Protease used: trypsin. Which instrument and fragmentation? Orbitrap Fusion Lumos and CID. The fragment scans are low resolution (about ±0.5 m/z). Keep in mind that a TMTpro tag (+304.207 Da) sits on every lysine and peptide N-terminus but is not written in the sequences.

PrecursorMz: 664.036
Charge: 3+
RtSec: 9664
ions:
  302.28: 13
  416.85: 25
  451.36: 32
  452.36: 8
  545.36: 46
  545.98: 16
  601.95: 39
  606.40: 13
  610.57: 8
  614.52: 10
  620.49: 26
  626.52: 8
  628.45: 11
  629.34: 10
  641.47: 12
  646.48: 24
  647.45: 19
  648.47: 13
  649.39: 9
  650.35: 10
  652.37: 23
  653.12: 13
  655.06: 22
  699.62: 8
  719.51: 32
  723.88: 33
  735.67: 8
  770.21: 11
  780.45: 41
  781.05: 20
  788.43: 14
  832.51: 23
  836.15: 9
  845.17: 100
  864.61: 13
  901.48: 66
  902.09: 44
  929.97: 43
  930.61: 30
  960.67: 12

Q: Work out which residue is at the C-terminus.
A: The residue is leucine or isoleucine (L/I).

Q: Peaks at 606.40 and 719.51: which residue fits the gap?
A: With a residue mass of 113.08, leucine or isoleucine (L/I) matches the gap of 113.11.

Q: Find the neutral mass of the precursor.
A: 1989.086 Da, the result of (m/z minus 1.00728) times 3.

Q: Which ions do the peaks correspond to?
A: 302.28: y3 +LGI | 788.43: y7 | 606.40: b3 +ETA | 719.51: b4 +L | 832.51: b5 +L | 960.67: b6 +Q | 545.36: b7(2+) +E | 601.95: b8(2+) +L | 723.88: b10(2+) +ED | 780.45: b11(2+) +L | 845.17: b12(2+) +E | 929.97: b14(2+) +LG | 836.15: b12-18(2+) | 901.48: y8 or b13(2+)

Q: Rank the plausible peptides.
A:
- ETALLQELEDLELGI (0.99)

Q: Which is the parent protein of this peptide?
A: Eukaryotic translation initiation factor 2A (EIF2A, Q9BY44), residues 571 to 585.